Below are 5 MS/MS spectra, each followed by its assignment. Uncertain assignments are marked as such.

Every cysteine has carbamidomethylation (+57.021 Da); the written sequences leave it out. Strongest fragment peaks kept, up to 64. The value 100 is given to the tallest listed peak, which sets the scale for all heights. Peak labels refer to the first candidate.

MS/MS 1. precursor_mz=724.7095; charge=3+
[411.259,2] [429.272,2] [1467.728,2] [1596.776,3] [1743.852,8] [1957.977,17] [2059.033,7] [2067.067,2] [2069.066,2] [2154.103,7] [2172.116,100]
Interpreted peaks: 1467.728 y13, 1596.776 y14, 1743.852 y15, 1957.977 y16, 2059.033 y17, 429.272 b3, 2067.067 b17, 411.259 b3-H2O, 2172.116 precursor
Assignment: ITK[hydroxyisobutyryl]FENAFLSHVISQHQS
Reliability: low

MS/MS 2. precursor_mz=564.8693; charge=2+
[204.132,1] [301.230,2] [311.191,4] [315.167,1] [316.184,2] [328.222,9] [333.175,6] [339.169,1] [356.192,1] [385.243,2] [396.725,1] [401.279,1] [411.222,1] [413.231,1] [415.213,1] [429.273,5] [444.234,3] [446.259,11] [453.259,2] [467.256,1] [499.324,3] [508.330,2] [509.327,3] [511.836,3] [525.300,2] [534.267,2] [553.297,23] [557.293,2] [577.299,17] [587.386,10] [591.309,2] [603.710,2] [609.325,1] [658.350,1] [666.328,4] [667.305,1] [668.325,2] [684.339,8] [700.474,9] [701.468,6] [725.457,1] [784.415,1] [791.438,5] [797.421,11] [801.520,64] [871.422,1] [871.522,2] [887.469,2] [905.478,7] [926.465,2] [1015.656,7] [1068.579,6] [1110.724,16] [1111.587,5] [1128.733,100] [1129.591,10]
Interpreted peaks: 587.386 y5, 700.474 y6, 801.520 y7, 1015.656 y8, 508.330 y8(2+), 328.222 b2, 429.273 b3, 499.324 y8-H2O(2+), 311.191 b2-NH3, 725.457 b6-NH3, 401.279 a3, 1128.733 precursor
Assignment: LK[hydroxyisobutyryl]TISLVIR
Reliability: high
Modified residues: hydroxyisobutyrylation on K2
Elemental formula: C52H97N13O14
Calculated mass: 1127.7278 Da
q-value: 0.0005
Protein: Plectin (Plec, Q9QXS1)

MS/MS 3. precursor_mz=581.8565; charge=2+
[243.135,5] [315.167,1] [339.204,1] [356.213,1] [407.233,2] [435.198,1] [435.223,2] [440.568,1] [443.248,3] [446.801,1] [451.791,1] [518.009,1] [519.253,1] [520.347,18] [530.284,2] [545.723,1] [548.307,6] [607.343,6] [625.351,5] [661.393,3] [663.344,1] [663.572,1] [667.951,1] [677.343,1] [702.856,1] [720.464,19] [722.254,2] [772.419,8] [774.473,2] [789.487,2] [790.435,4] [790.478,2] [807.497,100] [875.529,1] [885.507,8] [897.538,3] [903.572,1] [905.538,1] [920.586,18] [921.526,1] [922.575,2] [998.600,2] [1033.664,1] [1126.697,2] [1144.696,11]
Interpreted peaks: 520.347 y4, 720.464 y5, 807.497 y6, 920.586 y7, 1033.664 y8, 243.135 b2, 356.213 b3, 443.248 b4, 790.435 b6, 789.487 y6-H2O, 790.478 y6-NH3, 451.791 y7-H2O(2+), 625.351 b5-H2O, 772.419 b6-H2O, 885.507 b7-H2O, 998.600 b8-H2O, 435.223 internal SK[Lactyl]F, 548.307 internal ISK[Lactyl]F
Assignment: ELISK[Lactyl]FLLK
Reliability: high
Modified residues: lactylation on K5
Elemental formula: C56H95N11O15
Calculated mass: 1161.7009 Da
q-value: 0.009
Protein: Serine (or cysteine) peptidase inhibitor, clade A, member 1C (Serpina1c, A0A0R4J0X5)

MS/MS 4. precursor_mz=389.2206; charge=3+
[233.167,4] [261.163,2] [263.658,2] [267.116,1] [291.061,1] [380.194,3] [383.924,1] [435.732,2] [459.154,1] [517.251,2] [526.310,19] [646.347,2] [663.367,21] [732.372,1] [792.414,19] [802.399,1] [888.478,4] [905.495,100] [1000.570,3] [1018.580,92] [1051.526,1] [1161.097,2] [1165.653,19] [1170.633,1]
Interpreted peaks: 526.310 y3, 263.658 y3(2+), 663.367 y4, 792.414 y5, 905.495 y6, 1018.580 y7, 261.163 b2, 646.347 y4-NH3, 888.478 y6-NH3, 1000.570 y7-H2O, 233.167 a2, 1165.653 precursor, 380.194 internal LEH, 517.251 internal LEHH
Assignment: FLLEHHK[hydroxyisobutyryl]R
Reliability: high
Modified residues: hydroxyisobutyrylation on K7
Elemental formula: C54H84N16O13
Calculated mass: 1164.6404 Da
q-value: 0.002

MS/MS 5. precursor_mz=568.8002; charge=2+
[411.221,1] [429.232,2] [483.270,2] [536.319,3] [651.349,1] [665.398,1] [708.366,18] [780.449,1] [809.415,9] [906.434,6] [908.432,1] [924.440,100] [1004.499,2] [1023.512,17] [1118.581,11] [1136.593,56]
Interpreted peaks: 536.319 y3, 651.349 y4, 708.366 y5, 809.415 y6, 924.440 y7, 1023.512 y8, 429.232 b4, 906.434 y7-H2O, 411.221 b4-H2O, 1136.593 precursor
Assignment: LVDTGDK[hydroxyisobutyryl]FR
Reliability: high
Modified residues: hydroxyisobutyrylation on K7
Elemental formula: C50H81N13O17
Calculated mass: 1135.5873 Da
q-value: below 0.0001
Protein: Spectrin beta chain, non-erythrocytic 1 (Sptbn1, Q62261)

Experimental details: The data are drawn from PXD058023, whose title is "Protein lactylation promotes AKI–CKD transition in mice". Species of origin: Mus musculus. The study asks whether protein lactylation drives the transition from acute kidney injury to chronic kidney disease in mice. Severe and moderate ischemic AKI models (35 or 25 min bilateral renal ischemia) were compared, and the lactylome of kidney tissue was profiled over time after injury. Digestion enzyme: trypsin. The peptides were measured on timsTOF Pro. Processing: isotope clusters collapsed and converted to charge 1; other peaks left as measured.